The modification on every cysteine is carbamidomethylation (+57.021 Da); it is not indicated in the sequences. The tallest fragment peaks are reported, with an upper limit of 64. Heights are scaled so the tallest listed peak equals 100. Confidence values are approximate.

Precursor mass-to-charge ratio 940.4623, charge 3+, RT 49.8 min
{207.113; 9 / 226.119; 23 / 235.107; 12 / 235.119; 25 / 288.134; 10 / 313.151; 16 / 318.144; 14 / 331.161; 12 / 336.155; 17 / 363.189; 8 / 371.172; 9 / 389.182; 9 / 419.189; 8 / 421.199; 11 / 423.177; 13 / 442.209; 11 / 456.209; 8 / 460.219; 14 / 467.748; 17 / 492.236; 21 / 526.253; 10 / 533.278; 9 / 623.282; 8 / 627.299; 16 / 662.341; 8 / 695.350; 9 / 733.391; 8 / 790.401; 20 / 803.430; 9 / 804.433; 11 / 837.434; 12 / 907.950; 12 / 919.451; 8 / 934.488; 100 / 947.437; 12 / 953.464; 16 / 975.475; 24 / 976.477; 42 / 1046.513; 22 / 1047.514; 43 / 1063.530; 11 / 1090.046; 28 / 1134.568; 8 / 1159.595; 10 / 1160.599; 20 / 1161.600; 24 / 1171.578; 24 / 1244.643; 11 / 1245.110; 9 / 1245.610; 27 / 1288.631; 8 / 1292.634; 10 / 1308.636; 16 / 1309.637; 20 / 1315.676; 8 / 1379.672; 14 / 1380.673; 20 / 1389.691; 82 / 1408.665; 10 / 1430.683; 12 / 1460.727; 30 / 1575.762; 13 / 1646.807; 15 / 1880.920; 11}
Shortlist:
1) ATASFYGAGIPHWAPGTAEPPITYTDK (prob. 99%)
Molecular formula: C131H187N31O39
Monoisotopic mass: 2818.3602 Da
Precursor error: +1.7 ppm
Intensity explained: 54%
Bond coverage: 16 of 26
Taxon: Synechocystis sp.
Order not shown by the fragments: A1-A3, G7-I10, P11-H12, G16-T17, P21-I22, T25-K27
Ion assignments: y(3) (363.189), y(4) (526.253), y(5) (627.299), y(7) (837.434), y(8) (934.488), y(8) 2+ (467.748), y(9) (1063.530), y(10) (1134.568), y(12) (1292.634), y(13) (1389.691), y(13) 2+ (695.350), y(14) (1460.727), y(15) (1646.807), y(17) (1880.920), y(21) 2+ (1090.046), y(22) 2+ (1171.578), y(23) 2+ (1245.110), y(24) 2+ (1288.631), b(4) (331.161), b(14) (1430.683), y(9)-NH3 (1046.513), b(3)-H2O (226.119), b(4)-H2O (313.151), b(5)-H2O (460.219), b(6)-H2O (623.282), internal SF-CO (207.113), internal SF (235.107), internal PH (235.119), internal PHW (421.199), internal PGTAE (456.209), internal PHWA (492.236)

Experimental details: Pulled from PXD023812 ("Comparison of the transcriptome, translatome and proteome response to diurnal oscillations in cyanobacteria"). Sample species: Synechocystis sp. PCC 6803 substr. GT-I. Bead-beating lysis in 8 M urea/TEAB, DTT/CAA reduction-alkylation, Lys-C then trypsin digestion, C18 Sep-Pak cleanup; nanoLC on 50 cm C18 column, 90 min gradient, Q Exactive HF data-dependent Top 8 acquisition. Sample conditions: strain: PCC 6803 substrain GT-I; material: cells; medium: BG-11; setting: turbidostat photobioreactor, artificial day-night light regime, 7% CO2. Digest: trypsin. The instrument was Q Exactive HF, and the fragmentation method was HCD.